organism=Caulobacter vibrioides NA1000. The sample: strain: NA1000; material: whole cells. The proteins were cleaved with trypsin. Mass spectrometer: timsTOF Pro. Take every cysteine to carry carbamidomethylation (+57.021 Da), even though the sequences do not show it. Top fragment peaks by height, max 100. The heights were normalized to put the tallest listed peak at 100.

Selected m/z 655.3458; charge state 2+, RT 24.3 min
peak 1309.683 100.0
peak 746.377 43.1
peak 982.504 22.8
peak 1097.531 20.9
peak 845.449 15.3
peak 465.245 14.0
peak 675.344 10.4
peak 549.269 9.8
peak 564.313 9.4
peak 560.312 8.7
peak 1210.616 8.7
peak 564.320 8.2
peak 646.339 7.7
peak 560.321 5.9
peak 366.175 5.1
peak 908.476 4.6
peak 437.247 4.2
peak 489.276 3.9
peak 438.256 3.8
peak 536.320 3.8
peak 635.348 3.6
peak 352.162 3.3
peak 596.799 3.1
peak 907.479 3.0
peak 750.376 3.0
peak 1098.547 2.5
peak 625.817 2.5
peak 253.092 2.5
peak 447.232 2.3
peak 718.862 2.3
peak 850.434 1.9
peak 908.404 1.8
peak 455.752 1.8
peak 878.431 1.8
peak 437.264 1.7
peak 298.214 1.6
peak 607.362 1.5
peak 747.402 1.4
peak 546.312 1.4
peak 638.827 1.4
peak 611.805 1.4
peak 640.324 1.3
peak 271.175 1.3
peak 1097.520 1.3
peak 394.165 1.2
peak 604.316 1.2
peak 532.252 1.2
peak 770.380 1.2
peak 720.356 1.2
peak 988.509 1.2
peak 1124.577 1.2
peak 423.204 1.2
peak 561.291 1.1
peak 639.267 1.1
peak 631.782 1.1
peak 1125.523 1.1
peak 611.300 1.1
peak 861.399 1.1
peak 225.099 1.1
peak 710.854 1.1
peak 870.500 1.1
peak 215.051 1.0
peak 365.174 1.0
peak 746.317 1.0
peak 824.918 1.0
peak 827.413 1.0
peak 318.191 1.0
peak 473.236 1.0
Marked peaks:
internal DH-CO 225.099
internal DH 253.092
y2-NH3 271.175
internal DHV 352.162
y8-NH3(2+) 365.174
internal LDH 366.175
a4 437.247
b4-H2O 447.232
b4 465.245
y5 489.276
a5 536.320
y11(2+) 549.269
y6 560.312
b5 564.313
y12-H2O(2+) 596.799
b6 635.348
parent-H2O(2+) 646.339
y7 675.344
y8 746.377
b7 750.376
y9 845.449
a9 850.434
b9 878.431
y10 982.504
y11 1097.531
y12 1210.616
parent 1309.683
Assignment: VLDHVADAGSGLR [confident, 99%]
Chemical formula: C55H92N18O19
Monoisotopic mass: 1308.6786 Da
Precursor mass error: -1.2 ppm
Backbone bonds with an ion: 9 of 12
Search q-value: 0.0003
Protein match: Methyltransferase (CCNA_01415, A0A0H3C813)
Protein positions: 190-202
Protein's organism: Caulobacter vibrioides